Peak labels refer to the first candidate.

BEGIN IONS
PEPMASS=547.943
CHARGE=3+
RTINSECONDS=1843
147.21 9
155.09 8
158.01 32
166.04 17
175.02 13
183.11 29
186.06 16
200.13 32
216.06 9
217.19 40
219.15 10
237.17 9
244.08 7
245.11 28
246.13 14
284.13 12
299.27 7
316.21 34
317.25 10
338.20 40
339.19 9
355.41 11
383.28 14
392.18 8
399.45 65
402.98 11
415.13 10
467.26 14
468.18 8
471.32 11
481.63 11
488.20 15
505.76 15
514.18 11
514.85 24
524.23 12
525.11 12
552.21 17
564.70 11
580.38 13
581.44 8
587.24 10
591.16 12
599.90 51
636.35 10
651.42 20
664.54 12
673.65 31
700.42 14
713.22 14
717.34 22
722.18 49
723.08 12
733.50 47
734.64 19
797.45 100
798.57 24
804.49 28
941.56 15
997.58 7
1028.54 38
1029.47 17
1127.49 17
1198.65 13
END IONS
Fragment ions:
175.02: y1 +R
338.20: y2 +Y
467.26: y3 +E
580.38: y4 +I
717.34: y5 +H
804.49: y6 +S
941.56: y7 +H
471.32: y7++
1028.54: y8 +S
514.85: y8++
1127.49: y9 +V
564.70: y9++
1198.65: y10 +A
599.90: y10++
673.65: y11++ +F
722.18: y12++ +P
481.63: y12+++
200.13: b2 +AQ
505.76: y8-H2O++
664.54: y11-H2O++
183.11: b2-NH3
1029.47: y8 M+1
First choice: AQPFAVSHSHIEYR
Confidence: 0.99
Matched intensity: 40%
Backbone bonds with an ion: 12 of 13
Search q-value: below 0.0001
Protein: Peptidase M20 domain-containing protein 2 (MSMEG_1679, A0QT17)
Measured neutral mass: 1640.807 Da
Stretches of unproven order: A1-Q2

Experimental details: Sample from Mycolicibacterium smegmatis. Recorded for this sample: material: whole cells; medium: Middlebrook 7H9; time: mid-exponential phase (OD600 0.8); genotype: wild type. Proteolysis was carried out with trypsin. MS instrument: Orbitrap Fusion. Low-resolution MS/MS; allow 0.5 m/z on fragment masses.